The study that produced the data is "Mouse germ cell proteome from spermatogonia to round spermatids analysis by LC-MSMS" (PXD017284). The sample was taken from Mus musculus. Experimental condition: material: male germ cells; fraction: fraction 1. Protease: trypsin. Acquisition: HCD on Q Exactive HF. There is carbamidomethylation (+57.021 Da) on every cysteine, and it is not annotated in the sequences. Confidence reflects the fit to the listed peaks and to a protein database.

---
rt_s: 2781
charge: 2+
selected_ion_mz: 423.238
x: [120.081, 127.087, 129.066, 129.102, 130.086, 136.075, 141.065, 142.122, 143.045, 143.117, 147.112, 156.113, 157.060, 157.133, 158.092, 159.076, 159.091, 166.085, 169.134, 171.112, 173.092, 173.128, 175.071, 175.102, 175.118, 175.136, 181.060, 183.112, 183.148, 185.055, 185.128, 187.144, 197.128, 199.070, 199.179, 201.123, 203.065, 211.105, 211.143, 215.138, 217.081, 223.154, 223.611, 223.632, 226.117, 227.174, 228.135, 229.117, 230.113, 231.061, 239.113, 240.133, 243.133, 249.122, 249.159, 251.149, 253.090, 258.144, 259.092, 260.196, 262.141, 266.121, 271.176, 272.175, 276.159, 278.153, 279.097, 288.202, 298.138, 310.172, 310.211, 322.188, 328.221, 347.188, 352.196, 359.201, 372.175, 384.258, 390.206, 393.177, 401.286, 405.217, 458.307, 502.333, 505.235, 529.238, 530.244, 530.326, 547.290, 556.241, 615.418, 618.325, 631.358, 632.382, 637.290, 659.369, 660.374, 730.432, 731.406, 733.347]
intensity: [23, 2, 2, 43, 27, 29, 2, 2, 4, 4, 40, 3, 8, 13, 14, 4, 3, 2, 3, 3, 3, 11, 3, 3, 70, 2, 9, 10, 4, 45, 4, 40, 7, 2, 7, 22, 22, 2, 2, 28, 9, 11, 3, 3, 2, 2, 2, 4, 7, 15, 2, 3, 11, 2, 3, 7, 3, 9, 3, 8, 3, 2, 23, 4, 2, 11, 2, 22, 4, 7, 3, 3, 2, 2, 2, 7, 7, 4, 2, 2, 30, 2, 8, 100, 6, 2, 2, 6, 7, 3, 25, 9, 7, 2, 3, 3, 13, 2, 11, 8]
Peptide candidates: {"DDITLLR": "99%"}
Monoisotopic mass: 844.4654 Da | Bonds covered: 5 of 6 | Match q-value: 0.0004 | Organism: Mus musculus | Precursor neutral mass: 844.461 Da
Assigned peaks: y1 (175.12), y2 (288.20), y3 (401.29), y4 (502.33), y5 (615.42), b2 (231.06), y1-17 (158.09), y2-17 (271.18), y3-17 (384.26), a2 (203.07), internal ITL-18 (310.21), internal ITL (328.22)